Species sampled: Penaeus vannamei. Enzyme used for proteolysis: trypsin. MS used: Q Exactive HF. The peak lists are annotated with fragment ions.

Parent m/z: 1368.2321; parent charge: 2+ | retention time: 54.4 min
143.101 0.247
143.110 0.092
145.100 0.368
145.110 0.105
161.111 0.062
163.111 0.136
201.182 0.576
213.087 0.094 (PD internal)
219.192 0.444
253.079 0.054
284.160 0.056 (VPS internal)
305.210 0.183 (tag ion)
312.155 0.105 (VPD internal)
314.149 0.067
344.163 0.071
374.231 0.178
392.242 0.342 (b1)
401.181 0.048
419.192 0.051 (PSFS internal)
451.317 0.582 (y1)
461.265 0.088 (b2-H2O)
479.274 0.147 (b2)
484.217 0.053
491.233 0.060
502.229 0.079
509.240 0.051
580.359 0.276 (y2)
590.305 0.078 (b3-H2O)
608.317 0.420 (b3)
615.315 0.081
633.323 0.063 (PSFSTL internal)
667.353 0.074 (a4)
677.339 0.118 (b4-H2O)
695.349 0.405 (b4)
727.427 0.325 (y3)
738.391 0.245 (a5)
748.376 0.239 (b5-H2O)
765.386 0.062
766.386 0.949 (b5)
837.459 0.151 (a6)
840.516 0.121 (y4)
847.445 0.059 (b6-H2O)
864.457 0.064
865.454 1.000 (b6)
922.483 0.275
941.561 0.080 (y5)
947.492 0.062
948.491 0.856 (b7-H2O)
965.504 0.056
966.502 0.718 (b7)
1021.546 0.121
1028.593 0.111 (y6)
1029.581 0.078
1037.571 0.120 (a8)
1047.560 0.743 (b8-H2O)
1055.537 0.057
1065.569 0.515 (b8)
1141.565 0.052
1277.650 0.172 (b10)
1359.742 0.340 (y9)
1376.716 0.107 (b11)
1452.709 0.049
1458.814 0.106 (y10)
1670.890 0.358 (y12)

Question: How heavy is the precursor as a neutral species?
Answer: 2734.450 Da; that is (m/z − 1.00728) times 2.

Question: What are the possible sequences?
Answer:
- (itraq8)-SSESAVTVPDVPSFSTLFEK(itraq8)	99%

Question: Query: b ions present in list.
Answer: b1, b2, b3, b4, b5, b6, b7, b8, b10 and b11.

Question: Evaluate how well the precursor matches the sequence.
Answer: theoretical_mz=1368.2336; error=-1.1 ppm.